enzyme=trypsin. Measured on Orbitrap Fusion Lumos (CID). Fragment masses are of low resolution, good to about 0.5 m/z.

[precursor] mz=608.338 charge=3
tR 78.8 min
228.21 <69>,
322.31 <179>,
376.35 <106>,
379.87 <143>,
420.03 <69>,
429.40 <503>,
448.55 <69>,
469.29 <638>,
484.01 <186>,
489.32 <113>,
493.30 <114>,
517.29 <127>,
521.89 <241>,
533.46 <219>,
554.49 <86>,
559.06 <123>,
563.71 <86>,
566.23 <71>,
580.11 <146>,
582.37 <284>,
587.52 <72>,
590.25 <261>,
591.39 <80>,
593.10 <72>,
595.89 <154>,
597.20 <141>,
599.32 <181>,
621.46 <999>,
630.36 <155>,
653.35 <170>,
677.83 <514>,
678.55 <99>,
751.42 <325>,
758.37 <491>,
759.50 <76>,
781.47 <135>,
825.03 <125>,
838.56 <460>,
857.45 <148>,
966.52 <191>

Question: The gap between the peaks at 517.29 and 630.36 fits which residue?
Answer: The interval measures 113.07 and matches leucine or isoleucine (L/I), residue mass 113.08.

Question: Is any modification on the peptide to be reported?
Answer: Yes, this peptide has a TMT 6/10/11-plex tag on the N-terminus.

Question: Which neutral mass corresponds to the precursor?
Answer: Neutral mass = 3 × (m/z − 1.00728) = 1821.992 Da.

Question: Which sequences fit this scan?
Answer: [TMT6plex]-EGTIQVQGQALFFR (prob. 99%)

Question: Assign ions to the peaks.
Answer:
m/z 322.31: y2
m/z 469.29: y3
m/z 582.37: y4
m/z 653.35: y5
m/z 781.47: y6
m/z 838.56: y7
m/z 420.03: y7++
m/z 966.52: y8
m/z 484.01: y8++
m/z 533.46: y9++
m/z 597.20: y10++
m/z 517.29: b3
m/z 630.36: b4
m/z 758.37: b5
m/z 379.87: b5++
m/z 857.45: b6
m/z 429.40: b6++
m/z 493.30: b7++
m/z 521.89: b8++
m/z 621.46: b10++
m/z 677.83: b11++
m/z 751.42: b12++
m/z 825.03: b13++
m/z 489.32: a3
m/z 759.50: b5 iso1